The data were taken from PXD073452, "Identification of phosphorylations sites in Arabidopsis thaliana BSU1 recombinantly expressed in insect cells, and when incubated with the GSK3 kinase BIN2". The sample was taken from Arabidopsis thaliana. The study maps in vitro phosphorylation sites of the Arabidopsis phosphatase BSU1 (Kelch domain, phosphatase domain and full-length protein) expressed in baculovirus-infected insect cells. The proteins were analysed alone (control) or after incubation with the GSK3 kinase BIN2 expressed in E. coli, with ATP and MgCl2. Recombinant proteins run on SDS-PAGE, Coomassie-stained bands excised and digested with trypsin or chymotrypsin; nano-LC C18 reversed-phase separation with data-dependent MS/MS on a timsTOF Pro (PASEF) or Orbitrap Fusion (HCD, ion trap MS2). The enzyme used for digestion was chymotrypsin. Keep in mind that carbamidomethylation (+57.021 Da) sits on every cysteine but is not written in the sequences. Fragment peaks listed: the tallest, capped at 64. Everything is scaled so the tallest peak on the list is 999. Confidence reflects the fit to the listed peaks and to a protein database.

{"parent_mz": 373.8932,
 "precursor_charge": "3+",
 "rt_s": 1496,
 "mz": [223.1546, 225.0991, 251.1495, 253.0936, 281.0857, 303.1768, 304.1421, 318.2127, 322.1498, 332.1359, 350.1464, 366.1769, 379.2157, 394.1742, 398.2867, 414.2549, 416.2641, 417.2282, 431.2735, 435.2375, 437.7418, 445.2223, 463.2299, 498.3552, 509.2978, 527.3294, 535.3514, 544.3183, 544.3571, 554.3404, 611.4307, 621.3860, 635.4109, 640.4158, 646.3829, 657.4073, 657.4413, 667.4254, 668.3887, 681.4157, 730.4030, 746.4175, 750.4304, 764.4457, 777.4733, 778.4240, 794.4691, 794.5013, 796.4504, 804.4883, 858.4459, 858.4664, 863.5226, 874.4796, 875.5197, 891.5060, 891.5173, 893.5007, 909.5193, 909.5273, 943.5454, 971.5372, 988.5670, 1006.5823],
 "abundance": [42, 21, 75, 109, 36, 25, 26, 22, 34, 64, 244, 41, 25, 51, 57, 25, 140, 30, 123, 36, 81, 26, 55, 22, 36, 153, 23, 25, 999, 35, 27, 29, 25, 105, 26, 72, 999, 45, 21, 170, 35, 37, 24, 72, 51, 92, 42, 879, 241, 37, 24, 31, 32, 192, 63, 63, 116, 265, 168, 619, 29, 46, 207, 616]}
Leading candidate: IPDHIKRQL
Match confidence: 0.99
Monoisotopic mass: 1118.6560 Da
Error: +1.6 ppm
Matched intensity: 69%
Cleavages seen: 7 of 8
Measured neutral mass: 1118.658 Da
Order taken from the database: R7-Q8
Identified fragments: {"223.1546": "int(HI-CO)", "225.0991": "int(DH-CO)", "251.1495": "int(HI)", "253.0936": "int(DH)", "350.1464": "int(PDH)", "366.1769": "int(DHI)", "398.2867": "int(IKR)", "416.2641": "y3", "435.2375": "a4", "445.2223": "b4-H2O", "463.2299": "b4", "527.3294": "y4-NH3", "544.3571": "y4", "640.4158": "y5-NH3", "657.4413": "y5", "777.4733": "y6-NH3", "794.5013": "y6", "891.5173": "y7-H2O", "909.5273": "y7", "971.5372": "b8-NH3", "988.5670": "b8", "1006.5823": "y8"}